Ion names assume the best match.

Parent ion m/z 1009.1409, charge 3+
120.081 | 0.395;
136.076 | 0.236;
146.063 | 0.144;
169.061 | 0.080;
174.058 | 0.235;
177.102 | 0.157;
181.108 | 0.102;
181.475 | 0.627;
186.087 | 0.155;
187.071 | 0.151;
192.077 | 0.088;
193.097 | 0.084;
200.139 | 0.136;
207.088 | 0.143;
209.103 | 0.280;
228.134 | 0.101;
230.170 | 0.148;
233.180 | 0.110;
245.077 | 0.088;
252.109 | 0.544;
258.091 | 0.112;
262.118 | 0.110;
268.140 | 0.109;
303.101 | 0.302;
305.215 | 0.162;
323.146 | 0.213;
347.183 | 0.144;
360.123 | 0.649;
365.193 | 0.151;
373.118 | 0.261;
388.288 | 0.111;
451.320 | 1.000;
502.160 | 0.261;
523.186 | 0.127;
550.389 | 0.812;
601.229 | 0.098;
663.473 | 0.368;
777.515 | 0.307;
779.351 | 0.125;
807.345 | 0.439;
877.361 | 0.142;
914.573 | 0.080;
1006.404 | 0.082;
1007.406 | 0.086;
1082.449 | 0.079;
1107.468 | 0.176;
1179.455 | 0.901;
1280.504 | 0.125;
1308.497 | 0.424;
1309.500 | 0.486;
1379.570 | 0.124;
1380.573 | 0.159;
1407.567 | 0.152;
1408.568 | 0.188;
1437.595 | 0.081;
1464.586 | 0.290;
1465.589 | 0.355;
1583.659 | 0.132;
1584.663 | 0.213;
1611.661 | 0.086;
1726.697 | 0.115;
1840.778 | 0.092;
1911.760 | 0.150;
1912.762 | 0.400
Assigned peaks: {"y1": 451.320, "y2": 550.389, "y3": 663.473, "y4": 777.515, "y5": 914.573, "b1": 174.058, "b2": 303.101, "b3": 360.123, "b4": 523.186, "b6": 807.345, "b9": 1179.455, "b10": 1308.497, "b11": 1407.567, "b12": 1464.586, "b13": 1611.661, "b16": 1911.760, "a1": 146.063, "a6": 779.351, "a10": 1280.504, "a11": 1379.570, "a13": 1583.659, "int(EG-H2O)": 169.061, "int(AH-CO)": 181.108, "int(NA)": 186.087, "int(EG)": 187.071, "int(NI-CO)": 200.139, "int(AH)": 209.103, "int(NI)": 228.134, "int(DE)": 245.077, "int(HN)": 252.109, "int(PC[+57.0215])": 258.091, "int(FN)": 262.118, "int(AHN)": 323.146, "int(HNI)": 365.193, "int(PC[+57.0215]D)": 373.118, "int(PC[+57.0215]DE)": 502.160, "int(PC[+57.0215]DEV)": 601.229, "imm. F": 120.081, "imm. Y": 136.076, "tag ion": 305.215, "b10 iso1": 1309.500, "a11 iso1": 1380.573, "b11 iso1": 1408.568, "b12 iso1": 1465.589, "a13 iso1": 1584.663}
Potential peptides:
- [+42.0106]-MEGYQRPC[+57.0215]DEVGFNADEAHNIVK[+304.2071] | 0.99
Protein's organism: Mus musculus; Neutral mass: 3024.401 Da; Order not shown by the fragments: Q5-R6, P7-D9, N14-D16, E17-A18

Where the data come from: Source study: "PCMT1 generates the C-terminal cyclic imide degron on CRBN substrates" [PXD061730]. Species in the dataset: Homo sapiens and Mus musculus. Protease for the digest: trypsin. For these measurements the instrument was Orbitrap Eclipse and fragmentation was done by HCD.